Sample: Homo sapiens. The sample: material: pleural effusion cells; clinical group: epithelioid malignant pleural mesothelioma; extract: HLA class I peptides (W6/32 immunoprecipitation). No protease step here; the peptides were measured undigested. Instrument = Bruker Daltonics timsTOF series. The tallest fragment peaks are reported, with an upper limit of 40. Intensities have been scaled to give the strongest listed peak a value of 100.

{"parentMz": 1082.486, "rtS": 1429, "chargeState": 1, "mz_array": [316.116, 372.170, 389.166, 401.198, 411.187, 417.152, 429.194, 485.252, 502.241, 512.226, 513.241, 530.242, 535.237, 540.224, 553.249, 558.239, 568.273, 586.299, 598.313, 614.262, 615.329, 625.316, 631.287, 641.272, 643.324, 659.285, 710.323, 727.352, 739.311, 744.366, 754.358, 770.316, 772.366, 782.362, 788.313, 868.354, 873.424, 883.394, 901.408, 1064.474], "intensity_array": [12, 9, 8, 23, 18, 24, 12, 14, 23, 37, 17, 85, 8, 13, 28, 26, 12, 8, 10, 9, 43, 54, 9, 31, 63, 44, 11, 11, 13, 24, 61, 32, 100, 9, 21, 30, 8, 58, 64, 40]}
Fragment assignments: {"553.249": "y4", "739.311": "y6", "868.354": "y7", "401.198": "b4", "530.242": "b5", "643.324": "b6", "772.366": "b7", "901.408": "b8", "535.237": "y4-H2O", "512.226": "b5-H2O", "625.316": "b6-H2O", "754.358": "b7-H2O", "883.394": "b8-H2O", "502.241": "a5", "615.329": "a6", "744.366": "a7", "873.424": "a8", "1064.474": "precursor-H2O", "316.116": "internal EGE", "372.170": "internal ELE", "417.152": "internal TEGE", "429.194": "internal EGEL"}
Suggested sequence: LTEGELEEY
Probability: 0.98
Modified residues: none
Chemical formula: C47H71N9O20
Calculated mass: 1081.4815 Da
Matched intensity: 73%
Bonds covered: 7 of 8
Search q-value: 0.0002
Species: Homo sapiens
Measured neutral mass: 1081.479 Da